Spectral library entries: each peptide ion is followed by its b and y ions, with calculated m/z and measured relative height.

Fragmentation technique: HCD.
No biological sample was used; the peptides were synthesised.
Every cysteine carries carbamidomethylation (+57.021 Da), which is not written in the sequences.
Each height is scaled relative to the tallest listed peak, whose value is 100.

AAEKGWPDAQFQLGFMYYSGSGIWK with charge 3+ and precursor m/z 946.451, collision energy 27
1395.640|100.00 y12,
897.446|78.42 y8,
1060.510|73.88 y9,
643.320|72.66 b6,
1191.550|60.69 y10,
734.383|45.00 y7,
527.751|39.89 b10^2,
1054.495|39.43 b10,
1508.724|30.20 y13,
1338.619|29.20 y11,
333.192|27.47 y2,
647.351|23.16 y6,
147.113|21.90 y1,
823.902|21.75 b15^2,
750.367|18.36 b14^2,
889.422|16.80 b16^2,
463.722|16.74 b9^2,
1201.564|15.83 b11,
590.330|15.06 y5,
855.400|14.53 b8,
446.276|12.73 y3,
503.298|12.24 y4

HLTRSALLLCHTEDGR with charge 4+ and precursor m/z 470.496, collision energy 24
577.258|100.00 y5,
581.305|75.10 y15^3,
549.947|72.36 b14^3,
232.140|65.67 y2,
476.210|56.01 y4,
543.611|47.00 y14^3,
503.314|44.36 b9^2,
468.591|44.14 b12^3,
434.908|41.26 b11^3,
583.329|40.55 b10^2,
446.772|29.37 b8^2,
357.662|26.78 y6^2,
251.150|24.40 b2,
714.317|16.55 y6,
347.167|16.39 y3,
494.219|13.75 y8^2,
607.303|12.23 y10^2,
390.230|7.59 b7^2,
437.677|7.37 y7^2,
550.761|6.84 y9^2,
289.132|5.87 y5^2,
779.452|5.48 b7,
511.605|5.38 b13^3,
1005.620|5.29 b9,
892.536|5.04 b8

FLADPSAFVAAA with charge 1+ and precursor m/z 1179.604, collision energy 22
948.483|100.00 b9,
1090.557|95.46 b11,
1019.520|86.72 b10,
849.414|47.41 b8,
733.388|43.55 y8,
702.346|27.39 b7,
848.415|7.00 y9,
447.224|6.70 b4